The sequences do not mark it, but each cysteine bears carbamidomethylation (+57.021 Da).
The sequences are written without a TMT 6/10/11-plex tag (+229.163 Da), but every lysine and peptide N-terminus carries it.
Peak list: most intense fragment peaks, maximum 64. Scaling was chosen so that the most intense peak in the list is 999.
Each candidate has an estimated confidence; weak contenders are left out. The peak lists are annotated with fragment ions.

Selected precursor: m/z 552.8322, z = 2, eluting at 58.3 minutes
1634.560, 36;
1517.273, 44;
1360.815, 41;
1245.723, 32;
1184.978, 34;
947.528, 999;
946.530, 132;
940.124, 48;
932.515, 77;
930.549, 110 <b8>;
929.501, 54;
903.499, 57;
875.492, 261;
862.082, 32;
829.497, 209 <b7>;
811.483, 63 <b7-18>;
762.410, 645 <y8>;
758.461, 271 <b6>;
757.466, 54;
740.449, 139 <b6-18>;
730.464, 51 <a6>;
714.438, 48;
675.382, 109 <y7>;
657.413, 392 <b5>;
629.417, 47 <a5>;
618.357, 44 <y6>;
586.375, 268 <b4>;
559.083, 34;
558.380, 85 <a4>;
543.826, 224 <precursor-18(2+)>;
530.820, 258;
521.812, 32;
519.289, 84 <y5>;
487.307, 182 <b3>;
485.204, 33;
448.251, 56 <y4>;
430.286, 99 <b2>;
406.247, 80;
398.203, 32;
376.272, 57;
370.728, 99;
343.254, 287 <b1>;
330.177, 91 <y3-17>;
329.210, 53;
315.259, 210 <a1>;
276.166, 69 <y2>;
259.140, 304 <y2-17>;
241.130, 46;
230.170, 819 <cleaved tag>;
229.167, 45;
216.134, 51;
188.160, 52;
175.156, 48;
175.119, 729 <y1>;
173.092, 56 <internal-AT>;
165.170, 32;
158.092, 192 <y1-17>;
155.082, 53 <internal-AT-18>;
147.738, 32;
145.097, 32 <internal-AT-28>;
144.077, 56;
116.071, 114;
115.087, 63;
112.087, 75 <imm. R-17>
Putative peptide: LSGVATATR
Conf.: 99%
Elemental formula: C44[13C]4H86N13[15N]O15
Monoisotopic mass: 1103.6502 Da
Error: -0.3 ppm
Matched intensity: 65%
Residues whose order the peaks leave open: none

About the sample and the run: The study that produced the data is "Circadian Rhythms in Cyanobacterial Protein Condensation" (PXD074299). The sample analysed here came from Synechococcus elongatus PCC 7942 = FACHB-805. Experimental condition: strain: PCC 7942; time: dusk; extract: insoluble pellet fraction. The proteins underwent trypsin digestion. The peptide ions were fragmented by HCD; the mass spectrometer was Orbitrap Fusion Lumos.